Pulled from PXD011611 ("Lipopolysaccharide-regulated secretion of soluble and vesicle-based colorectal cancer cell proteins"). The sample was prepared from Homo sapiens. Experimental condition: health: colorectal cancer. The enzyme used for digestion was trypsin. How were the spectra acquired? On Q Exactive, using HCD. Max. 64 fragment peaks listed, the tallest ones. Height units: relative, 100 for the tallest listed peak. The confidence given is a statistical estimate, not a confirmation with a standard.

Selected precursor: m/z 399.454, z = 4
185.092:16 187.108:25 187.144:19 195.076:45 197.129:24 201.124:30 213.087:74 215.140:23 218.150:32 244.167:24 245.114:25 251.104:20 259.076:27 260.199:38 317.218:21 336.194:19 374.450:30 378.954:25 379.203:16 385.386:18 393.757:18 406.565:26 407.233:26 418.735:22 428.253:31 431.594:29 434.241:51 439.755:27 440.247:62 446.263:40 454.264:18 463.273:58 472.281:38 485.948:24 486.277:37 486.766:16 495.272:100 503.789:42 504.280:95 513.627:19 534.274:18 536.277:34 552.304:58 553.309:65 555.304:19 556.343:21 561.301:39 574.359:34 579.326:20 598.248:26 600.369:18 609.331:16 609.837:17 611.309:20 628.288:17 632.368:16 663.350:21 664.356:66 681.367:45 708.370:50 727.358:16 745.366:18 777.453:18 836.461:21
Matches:
1) EM(ox)TC(cam)RDIVKEVAK 0.99
Modifications: oxidation on M2 and carbamidomethylation on C4
Monoisotopic mass: 1593.7855 Da
Intensity explained: 22%
Cleavages seen: 7 of 12
Organism: Homo sapiens
Order taken from the database: E1-M2, C4-D6, I7-V8, A12-K13
Fragment matches: y(2)-NH3 (201.124) | b(2)-CH4SO (213.087) | y(2) (218.150) | b(2)-H2O (259.076) | y(3) (317.218) | y(7) 2+ (393.757) | y(10) 3+ (406.565) | y(4)-H2O (428.253) | y(11) 3+ (440.247) | y(4) (446.263) | y(5)-H2O (556.343) | y(5) (574.359) | y(10) 2+ (609.331) | y(10) 2+ isotope (609.837)